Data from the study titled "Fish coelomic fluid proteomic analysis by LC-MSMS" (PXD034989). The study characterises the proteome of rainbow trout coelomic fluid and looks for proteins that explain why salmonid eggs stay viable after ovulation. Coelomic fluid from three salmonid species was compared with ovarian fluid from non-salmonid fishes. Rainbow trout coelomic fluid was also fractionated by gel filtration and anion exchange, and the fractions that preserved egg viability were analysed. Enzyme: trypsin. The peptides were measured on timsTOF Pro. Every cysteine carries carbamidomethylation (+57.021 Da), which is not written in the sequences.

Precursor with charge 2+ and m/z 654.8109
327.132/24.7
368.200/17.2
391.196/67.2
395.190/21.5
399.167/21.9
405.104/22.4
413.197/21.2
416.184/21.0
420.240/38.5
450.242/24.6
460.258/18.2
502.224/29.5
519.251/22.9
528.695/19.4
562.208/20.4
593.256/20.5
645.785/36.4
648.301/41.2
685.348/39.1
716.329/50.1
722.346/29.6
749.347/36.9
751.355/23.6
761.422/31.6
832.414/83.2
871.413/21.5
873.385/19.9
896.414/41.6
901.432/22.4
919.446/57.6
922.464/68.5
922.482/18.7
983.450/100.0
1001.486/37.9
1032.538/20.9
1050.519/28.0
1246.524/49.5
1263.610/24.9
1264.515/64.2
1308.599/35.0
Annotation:
- y3, 391.196
- y4, 519.251
- y5, 648.301
- y6, 749.347
- y7, 896.414
- y8, 983.450
- b4, 413.197
- y4-17, 502.224
- y6-64, 685.348
- y7-64, 832.414
- y8-64, 919.446
- y9-64, 1032.538
- b4-18, 395.190
Proposed peptide: DPLSFTEQPM[+15.9949]K
Chance of being right: 99%
Matched intensity: 42%
Cleavages seen: 6 of 10
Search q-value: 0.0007
From protein: Lipoprotein lipase (lpla, A0A8C9XM54)
Position in protein: 375-385